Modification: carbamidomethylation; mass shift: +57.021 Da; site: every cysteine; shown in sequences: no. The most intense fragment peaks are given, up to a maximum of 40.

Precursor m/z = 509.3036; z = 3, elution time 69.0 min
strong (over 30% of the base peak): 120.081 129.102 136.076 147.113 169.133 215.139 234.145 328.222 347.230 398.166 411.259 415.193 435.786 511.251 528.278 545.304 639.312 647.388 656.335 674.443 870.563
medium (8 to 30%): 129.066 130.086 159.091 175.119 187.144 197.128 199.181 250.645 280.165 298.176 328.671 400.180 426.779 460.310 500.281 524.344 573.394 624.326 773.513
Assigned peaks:
147.113 y1+
234.145 y2+
347.230 y3+
460.310 y4+
573.394 y5+
674.443 y6+
773.513 y7+
870.563 y8+
435.786 y8++
415.193 b4+
528.278 b5+
656.335 b6+
328.671 b6++
129.102 y1-H2O+
130.086 y1-NH3+
426.779 y8-H2O++
398.166 b4-NH3+
511.251 b5-NH3+
639.312 b6-NH3+
500.281 a5+
169.133 int(PV-CO)
187.144 int(TL-CO)
197.128 int(PV)
215.139 int(TL)
280.165 int(PVT-H2O)
298.176 int(PVT)
328.222 int(TLI)
400.180 int(GDNL)
411.259 int(PVTL)
524.344 int(PVTLI)
Proposed peptide: KGDNLQPVTLILSK, probability 99%
Modified residues: none
Calculated mass: 1524.8875 Da
Error: +0.9 ppm
Matched intensity: 77%
Backbone bonds with an ion: 10 of 13
Species: Homo sapiens
Stretches of unproven order: K1-N4

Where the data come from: The sample was prepared from Homo sapiens. The sample: method: label-free. Enzyme used for proteolysis: trypsin. The peptide ions were fragmented by HCD.